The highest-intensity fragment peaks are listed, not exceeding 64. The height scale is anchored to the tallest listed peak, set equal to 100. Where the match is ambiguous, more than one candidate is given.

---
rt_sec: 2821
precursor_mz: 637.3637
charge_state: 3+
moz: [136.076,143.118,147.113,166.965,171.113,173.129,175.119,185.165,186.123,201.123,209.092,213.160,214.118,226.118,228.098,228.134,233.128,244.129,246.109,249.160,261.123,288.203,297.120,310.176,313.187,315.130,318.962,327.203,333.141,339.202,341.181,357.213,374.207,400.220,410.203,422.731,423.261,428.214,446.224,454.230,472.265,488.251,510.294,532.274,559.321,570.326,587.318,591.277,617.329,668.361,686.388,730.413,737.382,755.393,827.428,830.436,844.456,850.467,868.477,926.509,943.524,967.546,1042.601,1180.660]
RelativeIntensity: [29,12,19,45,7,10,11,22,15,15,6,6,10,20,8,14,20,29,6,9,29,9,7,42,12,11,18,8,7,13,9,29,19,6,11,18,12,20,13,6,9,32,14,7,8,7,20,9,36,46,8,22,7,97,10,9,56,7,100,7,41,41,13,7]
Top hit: DKIPYINVVISGTSLYK
Confidence: high
Alternative assignments: n/a
Modifications: none
Formula: C89H144N20O26
Cleavages seen: 13 of 16
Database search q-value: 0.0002
Neutral mass: 1909.069 Da
Stretches of unproven order: D1-K2, P4-Y5, G12-T13
Fragment ions:
mz,ion
147.113,y1
310.176,y2
423.261,y3
510.294,y4
668.361,y6
755.393,y7
868.477,y8
967.546,y9
1180.660,y11
244.129,b2
357.213,b3
617.329,b5
730.413,b6
844.456,b7
422.731,b7^2+
943.524,b8
472.265,b8^2+
1042.601,b9
737.382,y7-H2O
850.467,y8-H2O
226.118,b2-H2O
339.202,b3-H2O
827.428,b7-NH3
173.129,int(IS-CO)
185.165,int(VI-CO)
186.123,int(NV-CO)
201.123,int(IS)
213.160,int(VI)
214.118,int(NV)
228.098,int(SGT-H2O)
228.134,int(IN)
233.128,int(PY-CO)
246.109,int(SGT)
261.123,int(PY)
313.187,int(NVV)
327.203,int(INV)
333.141,int(SGTS)
374.207,int(IPY)
488.251,int(PYIN)
587.318,int(PYINV)
686.388,int(PYINVV)
136.076,imm Y

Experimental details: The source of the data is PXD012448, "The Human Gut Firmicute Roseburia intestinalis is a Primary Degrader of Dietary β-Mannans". Biological source: Roseburia intestinalis L1-82. Experimental condition: strain: L1-82; genome: PRJNA30005; medium: YCFA with 0.5% acetylated galactoglucomannan; time: mid-exponential phase. Protein digestion was performed with trypsin. MS instrument: Q Exactive | fragmentation: HCD.